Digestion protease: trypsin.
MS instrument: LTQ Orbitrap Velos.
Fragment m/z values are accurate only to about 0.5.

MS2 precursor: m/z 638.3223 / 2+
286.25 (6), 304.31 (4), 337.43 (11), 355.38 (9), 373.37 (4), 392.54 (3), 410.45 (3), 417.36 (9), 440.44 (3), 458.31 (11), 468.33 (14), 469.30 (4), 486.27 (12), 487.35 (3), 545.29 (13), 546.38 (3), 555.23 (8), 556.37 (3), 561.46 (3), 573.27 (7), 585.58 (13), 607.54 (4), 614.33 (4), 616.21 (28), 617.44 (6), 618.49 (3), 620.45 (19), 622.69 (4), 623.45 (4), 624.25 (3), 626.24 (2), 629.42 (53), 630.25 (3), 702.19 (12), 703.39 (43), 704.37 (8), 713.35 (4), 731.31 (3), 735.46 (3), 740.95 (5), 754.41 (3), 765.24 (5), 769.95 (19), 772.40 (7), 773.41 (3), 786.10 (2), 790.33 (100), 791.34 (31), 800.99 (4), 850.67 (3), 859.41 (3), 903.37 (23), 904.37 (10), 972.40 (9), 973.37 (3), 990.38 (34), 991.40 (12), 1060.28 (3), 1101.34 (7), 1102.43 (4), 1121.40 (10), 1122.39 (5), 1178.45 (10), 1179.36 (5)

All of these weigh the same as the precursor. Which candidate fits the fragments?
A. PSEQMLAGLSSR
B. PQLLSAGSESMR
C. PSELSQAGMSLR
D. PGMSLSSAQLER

D fits best. Per candidate, the matched b and y ions number 6 for A, 4 for B, 5 for C and 19 for D.

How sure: firm
Fragment assignments: 417.36: y3 | 458.31: a5 | 468.33: b5-H2O | 469.30: b5-H2O isotope | 486.27: b5 | 487.35: b5 isotope | 545.29: y4 | 546.38: y4 isotope | 555.23: b6-H2O | 556.37: b6-H2O isotope | 573.27: b6 | 616.21: y5 | 629.42: prec-H2O 2+ | 703.39: y6 | 704.37: y6 isotope | 713.35: b8-H2O | 731.31: b8 | 772.40: y7-H2O | 790.33: y7 | 791.34: y7 isotope | 859.41: b9 | 903.37: y8 | 904.37: y8 isotope | 972.40: b10 | 990.38: y9 | 991.40: y9 isotope | 1101.34: b11 | 1102.43: b11 isotope | 1121.40: y10 | 1122.39: y10 isotope | 1178.45: y11 | 1179.36: y11 isotope